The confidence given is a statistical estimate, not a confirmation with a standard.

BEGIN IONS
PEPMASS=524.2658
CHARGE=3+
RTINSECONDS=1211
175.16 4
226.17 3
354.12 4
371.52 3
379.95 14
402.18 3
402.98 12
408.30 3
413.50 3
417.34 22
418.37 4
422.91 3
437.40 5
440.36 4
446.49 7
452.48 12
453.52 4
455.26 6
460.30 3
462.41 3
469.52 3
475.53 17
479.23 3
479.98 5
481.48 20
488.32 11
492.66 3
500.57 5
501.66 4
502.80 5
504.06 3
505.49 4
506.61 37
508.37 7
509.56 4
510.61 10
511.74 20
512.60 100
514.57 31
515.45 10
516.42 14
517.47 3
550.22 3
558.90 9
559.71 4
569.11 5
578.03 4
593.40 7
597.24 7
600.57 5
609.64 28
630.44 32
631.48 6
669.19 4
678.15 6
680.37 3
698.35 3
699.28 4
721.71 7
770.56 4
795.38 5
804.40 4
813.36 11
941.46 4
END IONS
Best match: (ac)-SSHTAATDKNVLER
Match probability: 0.99
Could also be: none
Formula: C64H107N21O25; Theoretical neutral mass: 1569.7747 Da; Precursor error: +0.6 ppm; Bond coverage: 11 of 13; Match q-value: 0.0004; From protein: Glutamine synthetase (A0A8W8L021); Taxon: Magallana gigas; Observed mass: 1569.776 Da
Identified fragments: 175.16 (y1+), 354.12 (b3+), 417.34 (y3+), 418.37 (y3+ M+1), 452.48 (y12+++), 455.26 (b4+), 481.48 (y13+++), 514.57 (y9-H2O++), 516.42 (y4+), 517.47 (y4+ M+1), 558.90 (y10++), 578.03 (b11++), 597.24 (b6+), 609.64 (y11++), 630.44 (y5+), 631.48 (y5+ M+1), 680.37 (b7-H2O+), 698.35 (b7+), 795.38 (b8-H2O+), 813.36 (b8+), 941.46 (b9+)

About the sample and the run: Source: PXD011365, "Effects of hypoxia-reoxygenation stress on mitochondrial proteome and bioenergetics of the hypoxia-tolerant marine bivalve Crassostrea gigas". Species of origin: Magallana gigas. Sample conditions: material: gill mitochondria. The sample was digested using trypsin. Method used for fragmentation: CID. Expect fragment mass errors of up to 0.5 m/z.